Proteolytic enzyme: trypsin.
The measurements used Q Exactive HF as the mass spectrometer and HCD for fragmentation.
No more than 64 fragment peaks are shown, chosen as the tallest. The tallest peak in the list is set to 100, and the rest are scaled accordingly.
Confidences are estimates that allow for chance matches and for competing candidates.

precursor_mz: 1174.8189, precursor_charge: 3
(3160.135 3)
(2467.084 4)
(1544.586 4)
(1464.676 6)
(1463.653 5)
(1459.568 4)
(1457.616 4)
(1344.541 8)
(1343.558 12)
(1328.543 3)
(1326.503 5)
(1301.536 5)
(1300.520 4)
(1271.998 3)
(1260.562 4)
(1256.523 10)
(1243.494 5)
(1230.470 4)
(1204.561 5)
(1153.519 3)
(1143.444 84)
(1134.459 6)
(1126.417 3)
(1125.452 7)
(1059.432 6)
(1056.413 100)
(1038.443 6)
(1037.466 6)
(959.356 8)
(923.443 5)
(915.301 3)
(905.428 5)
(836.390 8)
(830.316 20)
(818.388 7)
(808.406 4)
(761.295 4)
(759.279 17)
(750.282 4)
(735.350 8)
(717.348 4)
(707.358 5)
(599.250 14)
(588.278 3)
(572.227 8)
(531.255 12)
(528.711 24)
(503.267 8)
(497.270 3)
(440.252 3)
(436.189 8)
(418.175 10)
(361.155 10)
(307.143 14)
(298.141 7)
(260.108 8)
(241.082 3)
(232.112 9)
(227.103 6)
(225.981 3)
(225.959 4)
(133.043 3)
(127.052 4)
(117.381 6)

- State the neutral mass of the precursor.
  Taking the proton mass 1.00728 off the m/z and then multiplying by 3 gives 3521.435 Da.

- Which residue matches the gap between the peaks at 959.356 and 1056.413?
  The interval measures 97.057 and matches proline (P), residue mass 97.053.

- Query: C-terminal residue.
  K = lysine.

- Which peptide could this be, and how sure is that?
  C[Carbamidomethyl]VTGLGFTSGGPSGGQGGEEDDNSLSPEAC[Carbamidomethyl]YEC[Carbamidomethyl]K (0.99)

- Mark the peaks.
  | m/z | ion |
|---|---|
| 307.143 | y2 +C[Carbamidomethyl]K |
| 436.189 | y3 +E |
| 599.250 | y4 +Y |
| 759.279 | y5 +C[Carbamidomethyl] |
| 830.316 | y6 +A |
| 959.356 | y7 +E |
| 1056.413 | y8 +P |
| 528.711 | y8++ |
| 1143.444 | y9 +S |
| 572.227 | y9++ |
| 1256.523 | y10 +L |
| 1343.558 | y11 +S |
| 1457.616 | y12 +N |
| 1243.494 | y23++ |
| 1271.998 | y24++ +G |
| 1300.520 | y25++ +G |
| 260.108 | b2 +C[Carbamidomethyl]V |
| 361.155 | b3 +T |
| 418.175 | b4 +G |
| 531.255 | b5 +L |
| 588.278 | b6 +G |
| 735.350 | b7 +F |
| 836.390 | b8 +T |
| 923.443 | b9 +S |
| 1037.466 | b11 +GG |
| 1463.653 | b16 |
| 1125.452 | y9-H2O |
| 1126.417 | y9-NH3 |
| 1459.568 | y28-NH3++ |
| 717.348 | b7-H2O |
| 818.388 | b8-H2O |
| 905.428 | b9-H2O |
| 1260.562 | b14-H2O |
| 133.043 | a1 |
| 232.112 | a2 |
| 503.267 | a5 |
| 707.358 | a7 |
| 808.406 | a8 |
| 227.103 | internal PE |
| 298.141 | internal PEA |